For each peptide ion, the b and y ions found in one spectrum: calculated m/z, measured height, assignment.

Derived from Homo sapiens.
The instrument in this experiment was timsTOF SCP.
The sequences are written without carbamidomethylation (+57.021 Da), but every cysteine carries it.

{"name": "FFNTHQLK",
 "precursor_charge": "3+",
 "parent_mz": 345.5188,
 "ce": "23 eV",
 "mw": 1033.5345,
 "data": [[260.20, 9, "y2+"], [388.26, 77, "y3+"], [444.24, 100, "y7++"], [626.36, 36, "y5+"], [740.40, 57, "y6+"]]}

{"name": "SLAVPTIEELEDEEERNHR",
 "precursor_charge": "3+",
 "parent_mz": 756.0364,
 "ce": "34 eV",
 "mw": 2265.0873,
 "data": [[272.16, 54, "b3+"], [312.18, 38, "y2+"], [371.23, 68, "b4+"], [485.23, 100, "y7++"], [607.26, 24, "y9++"], [711.36, 37, "y5+"], [792.85, 46, "y12++"], [849.39, 63, "y13++"], [899.91, 47, "y14++"], [920.94, 61, "b16++"], [948.44, 83, "y15++"], [997.97, 62, "y16++"], [1033.49, 68, "y17++"]]}

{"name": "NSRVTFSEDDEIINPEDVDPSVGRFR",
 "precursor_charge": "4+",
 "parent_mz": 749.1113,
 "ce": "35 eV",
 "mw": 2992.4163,
 "data": [[358.18, 26, "b3+"], [409.74, 63, "y7++"], [457.25, 55, "b4+"], [516.78, 52, "y9++"], [518.74, 37, "b9++"], [535.31, 37, "y4+"], [558.30, 37, "b5+"], [574.30, 85, "y10++"], [576.25, 41, "b10++"], [638.82, 37, "y11++"], [640.77, 22, "b11++"], [687.34, 100, "y12++"], [705.37, 50, "b6+"], [744.37, 61, "y13++"], [753.86, 13, "b13++"], [792.40, 34, "b7+"], [800.91, 60, "y14++"], [818.46, 31, "y7+"], [857.45, 34, "y15++"], [921.44, 25, "b8+"], [921.97, 61, "y16++"], [979.48, 40, "y17++"], [1036.47, 28, "b9+"], [1037.00, 39, "y18++"], [1101.52, 23, "y19++"], [1145.04, 10, "y20++"], [1147.59, 11, "y10+"], [1151.50, 88, "b10+"], [1280.54, 26, "b11+"]]}

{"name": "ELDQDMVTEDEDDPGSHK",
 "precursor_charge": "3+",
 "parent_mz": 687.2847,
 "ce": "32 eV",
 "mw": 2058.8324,
 "data": [[284.17, 48, "y2+"], [358.16, 47, "b3+"], [371.20, 42, "y3+"], [428.23, 32, "y4+"], [500.20, 66, "y9++"], [525.28, 49, "y5+"], [601.25, 100, "b5+"], [615.25, 38, "y11++"], [640.30, 26, "y6+"], [664.78, 60, "y12++"], [730.30, 50, "y13++"], [732.29, 30, "b6+"], [787.82, 56, "y14++"], [831.36, 45, "b7+"], [851.85, 48, "y15++"], [909.36, 37, "y16++"], [999.40, 39, "y9+"], [1061.45, 14, "b9+"], [1229.49, 35, "y11+"]]}

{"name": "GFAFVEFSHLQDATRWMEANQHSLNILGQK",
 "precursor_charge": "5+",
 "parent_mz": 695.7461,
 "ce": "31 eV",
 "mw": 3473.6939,
 "data": [[205.10, 62, "b2+"], [423.20, 43, "b4+"], [505.29, 85, "y9++"], [522.27, 49, "b5+"], [651.31, 100, "b6+"], [872.52, 25, "y8+"], [885.41, 53, "b8+"], [1009.58, 32, "y9+"], [1049.04, 32, "y18++"], [1227.12, 57, "y21++"]]}